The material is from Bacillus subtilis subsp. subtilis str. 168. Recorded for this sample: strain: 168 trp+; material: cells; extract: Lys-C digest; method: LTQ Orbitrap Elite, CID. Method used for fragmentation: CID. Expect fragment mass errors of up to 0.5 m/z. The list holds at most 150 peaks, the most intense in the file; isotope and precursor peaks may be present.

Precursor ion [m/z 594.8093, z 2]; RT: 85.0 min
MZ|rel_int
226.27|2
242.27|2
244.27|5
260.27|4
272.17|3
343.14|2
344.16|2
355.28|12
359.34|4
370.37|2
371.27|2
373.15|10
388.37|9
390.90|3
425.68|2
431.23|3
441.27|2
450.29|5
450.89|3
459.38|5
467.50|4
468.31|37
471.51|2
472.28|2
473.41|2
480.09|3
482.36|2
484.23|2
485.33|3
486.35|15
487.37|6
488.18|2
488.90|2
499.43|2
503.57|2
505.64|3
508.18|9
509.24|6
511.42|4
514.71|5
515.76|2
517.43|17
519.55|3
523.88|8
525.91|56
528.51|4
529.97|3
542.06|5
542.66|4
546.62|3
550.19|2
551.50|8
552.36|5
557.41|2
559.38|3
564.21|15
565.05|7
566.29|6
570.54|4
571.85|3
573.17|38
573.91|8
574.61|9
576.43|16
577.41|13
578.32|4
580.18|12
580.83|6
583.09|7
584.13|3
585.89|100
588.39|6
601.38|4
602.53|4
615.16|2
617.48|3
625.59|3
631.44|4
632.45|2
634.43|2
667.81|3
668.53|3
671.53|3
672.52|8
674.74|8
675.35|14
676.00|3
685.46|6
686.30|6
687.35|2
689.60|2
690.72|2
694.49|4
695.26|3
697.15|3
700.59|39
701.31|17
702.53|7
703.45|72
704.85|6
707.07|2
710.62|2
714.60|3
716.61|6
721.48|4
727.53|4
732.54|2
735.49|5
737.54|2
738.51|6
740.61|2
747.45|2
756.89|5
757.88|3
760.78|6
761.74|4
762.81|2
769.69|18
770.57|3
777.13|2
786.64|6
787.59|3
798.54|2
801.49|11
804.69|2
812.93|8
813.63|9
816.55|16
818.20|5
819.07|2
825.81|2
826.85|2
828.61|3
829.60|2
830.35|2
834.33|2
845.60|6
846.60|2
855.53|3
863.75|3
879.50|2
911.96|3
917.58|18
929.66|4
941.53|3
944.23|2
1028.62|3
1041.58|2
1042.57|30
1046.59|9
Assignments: y2-H2O (242.27), a2 (244.27), y2 (260.27), b2 (272.17), b3-H2O (355.28), y3-H2O (370.37), b3 (373.15), y3 (388.37), b4-H2O (468.31), b4 (486.35), b4 13C (487.37), y4 (517.43), y9++ (523.88), p-H2O++ (585.89), y5 (588.39), b5 (601.38), b6 (672.52), y6-H2O (685.46), y6 (703.45), b7 (801.49), y7 (816.55), y8 (917.58), y9-H2O (1028.62), b9 (1042.57), y9 (1046.59)
First choice: [+43.0058]-VETLDAEQIK, probability 90%
Calculated monoisotopic mass: 1187.6034 Da; Precursor error: +0.6 ppm; Intensity explained: 39%; Bond coverage: 9 of 9; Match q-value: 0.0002; Source protein: ATP-dependent zinc metalloprotease FtsH (ftsH, P37476); Residues: 589-598; Protein's organism: Bacillus subtilis